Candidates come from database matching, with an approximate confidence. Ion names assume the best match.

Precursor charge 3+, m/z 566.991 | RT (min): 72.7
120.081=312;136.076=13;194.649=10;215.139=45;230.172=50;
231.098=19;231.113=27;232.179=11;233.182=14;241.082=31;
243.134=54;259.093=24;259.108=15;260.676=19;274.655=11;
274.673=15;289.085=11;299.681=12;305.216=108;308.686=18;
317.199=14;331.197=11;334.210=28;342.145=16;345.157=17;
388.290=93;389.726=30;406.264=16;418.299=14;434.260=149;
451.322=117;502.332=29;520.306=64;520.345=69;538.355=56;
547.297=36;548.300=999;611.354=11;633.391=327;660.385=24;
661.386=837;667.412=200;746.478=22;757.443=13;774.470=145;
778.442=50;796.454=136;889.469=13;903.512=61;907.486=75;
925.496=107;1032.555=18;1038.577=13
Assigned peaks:
120.081,immonium F
215.139,int LE-28
231.098,int EE-28
241.082,int EE-18
243.134,int LE
259.093,int EE
260.676,y2^2+
305.216,whole tag
334.210,y3^2+
389.726,y4-18^2+
406.264,a1
434.260,b1
451.322,y1
502.332,y2-18
520.306,a2
520.345,y2
548.300,b2
633.391,a3
661.386,b3
667.412,y3
746.478,a4
757.443,b4-17
774.470,b4
778.442,y4-18
796.454,y4
903.512,b5
907.486,y5-18
925.496,y5
1032.555,b6
1038.577,y6
Match: [TMTpro]-ENILEEFS[Dehydrated]K[TMTpro] - 90%
Cleavages seen: 8 of 8; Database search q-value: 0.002; Protein's organism: Homo sapiens; Order not shown by the fragments: none

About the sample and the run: Sample source (organism): Homo sapiens. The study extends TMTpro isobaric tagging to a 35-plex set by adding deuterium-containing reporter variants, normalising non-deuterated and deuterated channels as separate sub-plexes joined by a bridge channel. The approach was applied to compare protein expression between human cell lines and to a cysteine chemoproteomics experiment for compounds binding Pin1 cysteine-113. Experimental condition: material: cells. Proteins were cut into peptides with trypsin. The experiment used HCD for fragmentation.